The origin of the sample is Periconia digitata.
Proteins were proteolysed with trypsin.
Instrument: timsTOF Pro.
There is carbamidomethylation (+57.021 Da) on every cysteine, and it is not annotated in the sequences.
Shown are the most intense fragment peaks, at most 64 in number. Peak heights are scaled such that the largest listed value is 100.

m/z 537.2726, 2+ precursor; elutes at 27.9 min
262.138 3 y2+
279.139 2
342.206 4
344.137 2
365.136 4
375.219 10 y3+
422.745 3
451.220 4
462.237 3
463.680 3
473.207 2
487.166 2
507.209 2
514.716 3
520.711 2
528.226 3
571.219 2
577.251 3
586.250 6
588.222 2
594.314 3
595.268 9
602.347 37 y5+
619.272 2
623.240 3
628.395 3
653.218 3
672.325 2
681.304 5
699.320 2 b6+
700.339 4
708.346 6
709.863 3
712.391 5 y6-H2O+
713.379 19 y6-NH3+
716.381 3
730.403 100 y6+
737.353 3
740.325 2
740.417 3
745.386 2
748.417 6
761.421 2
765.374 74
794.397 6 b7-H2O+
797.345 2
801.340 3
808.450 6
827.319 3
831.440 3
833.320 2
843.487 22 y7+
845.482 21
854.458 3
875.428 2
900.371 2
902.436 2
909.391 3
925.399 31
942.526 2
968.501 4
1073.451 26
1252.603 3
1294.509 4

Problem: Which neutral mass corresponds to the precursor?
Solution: Computed: 1072.531 Da. Method: (m/z − 1.00728) × 2.

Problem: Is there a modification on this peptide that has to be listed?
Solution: No.

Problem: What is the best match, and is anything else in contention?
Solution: DDIQNLIDK [0.99]

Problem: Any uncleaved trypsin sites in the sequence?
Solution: Missed cleavages: none.

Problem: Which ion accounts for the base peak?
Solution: The peak at m/z 730.403 is assigned to y6+, which represents the last 6 residues (QNLIDK), charge 1+.